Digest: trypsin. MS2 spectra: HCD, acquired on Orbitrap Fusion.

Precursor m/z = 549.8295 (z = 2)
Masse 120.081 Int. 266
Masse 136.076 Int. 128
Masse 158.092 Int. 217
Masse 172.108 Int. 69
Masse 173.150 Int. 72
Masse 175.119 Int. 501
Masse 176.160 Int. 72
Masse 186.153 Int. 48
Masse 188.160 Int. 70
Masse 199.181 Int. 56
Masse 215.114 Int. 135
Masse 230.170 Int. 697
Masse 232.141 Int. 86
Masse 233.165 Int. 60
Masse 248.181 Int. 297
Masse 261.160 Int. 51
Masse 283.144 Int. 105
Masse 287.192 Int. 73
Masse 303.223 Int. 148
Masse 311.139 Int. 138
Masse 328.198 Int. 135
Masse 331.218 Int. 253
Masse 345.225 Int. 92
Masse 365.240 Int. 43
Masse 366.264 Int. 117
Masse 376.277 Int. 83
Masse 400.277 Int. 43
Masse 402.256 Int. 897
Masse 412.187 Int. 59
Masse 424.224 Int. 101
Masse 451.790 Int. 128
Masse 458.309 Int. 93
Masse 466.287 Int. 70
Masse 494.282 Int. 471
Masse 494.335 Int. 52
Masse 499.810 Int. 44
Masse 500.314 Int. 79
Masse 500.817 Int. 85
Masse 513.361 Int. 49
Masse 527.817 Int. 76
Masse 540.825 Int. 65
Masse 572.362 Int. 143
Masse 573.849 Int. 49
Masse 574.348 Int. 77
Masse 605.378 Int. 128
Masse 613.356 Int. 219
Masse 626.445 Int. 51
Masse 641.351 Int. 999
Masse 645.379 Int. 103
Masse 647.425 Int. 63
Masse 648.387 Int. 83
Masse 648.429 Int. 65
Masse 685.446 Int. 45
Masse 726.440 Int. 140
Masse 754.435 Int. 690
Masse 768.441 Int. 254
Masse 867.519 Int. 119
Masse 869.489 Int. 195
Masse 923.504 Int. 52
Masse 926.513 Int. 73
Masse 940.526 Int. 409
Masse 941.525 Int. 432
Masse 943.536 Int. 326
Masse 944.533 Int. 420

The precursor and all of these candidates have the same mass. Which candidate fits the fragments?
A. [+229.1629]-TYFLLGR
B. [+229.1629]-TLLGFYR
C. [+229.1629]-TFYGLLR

A, peptide [+229.1629]-TYFLLGR. Matches (b and y ions) = 11 for A, 3 for B and 5 for C.

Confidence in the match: 99%
Assigned peaks:
  641.35 b3
  230.17 cleaved tag
  754.44 b4
  175.12 y1
  494.28 b2
  120.08 immonium F
  768.44 y6
  331.22 b1
  613.36 a3
  158.09 y1-NH3
  303.22 a1
  726.44 a4
  311.14 internal YF
  215.11 y2-NH3
  328.20 y3-NH3
  136.08 immonium Y
  605.38 y5
  867.52 b5
  283.14 internal YF-CO
  424.22 internal YFL
  458.31 y4
  345.23 y3
  232.14 y2
  466.29 a2
  540.83 parent-H2O²⁺
  233.17 internal FL-CO
  261.16 internal FL